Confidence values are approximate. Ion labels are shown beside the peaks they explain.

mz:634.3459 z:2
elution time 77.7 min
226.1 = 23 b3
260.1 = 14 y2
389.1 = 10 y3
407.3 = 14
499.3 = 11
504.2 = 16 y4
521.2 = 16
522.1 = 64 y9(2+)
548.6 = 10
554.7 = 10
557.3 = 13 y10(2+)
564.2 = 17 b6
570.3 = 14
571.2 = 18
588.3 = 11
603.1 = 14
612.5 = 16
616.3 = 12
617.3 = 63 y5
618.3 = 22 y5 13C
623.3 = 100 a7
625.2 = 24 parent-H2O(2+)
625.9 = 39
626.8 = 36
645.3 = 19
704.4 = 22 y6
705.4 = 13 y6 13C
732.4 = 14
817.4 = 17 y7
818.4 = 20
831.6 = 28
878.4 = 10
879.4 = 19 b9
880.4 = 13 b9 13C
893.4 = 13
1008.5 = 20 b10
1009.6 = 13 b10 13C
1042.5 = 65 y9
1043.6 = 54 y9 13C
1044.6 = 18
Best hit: PGAPQLSIDELK, 0.99
PTMs: none; Theoretical neutral mass: 1266.6820 Da; Explained intensity: 64%; Backbone bonds with an ion: 8 of 11; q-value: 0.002; Organism: Thermaerobacillus caldiproteolyticus; Neutral mass: 1266.677 Da; Cleavage: one end was not made by the enzyme

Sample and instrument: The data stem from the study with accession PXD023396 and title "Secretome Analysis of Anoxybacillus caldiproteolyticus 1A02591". The biological source of the sample is Thermaerobacillus caldiproteolyticus. Experimental condition: strain: 1A02591; material: culture supernatant (secretome); medium: casein medium (0.3% casein, 0.2% yeast extract, artificial seawater, pH 7.5); time: 12 h growth at 55°C; extract: TCA/acetone precipitated proteins, trypsin digest; genome: JAEILW000000000. The proteins underwent trypsin digestion. MS2 spectra: CID, acquired on LTQ Orbitrap Elite. Expect fragment mass errors of up to 0.5 m/z.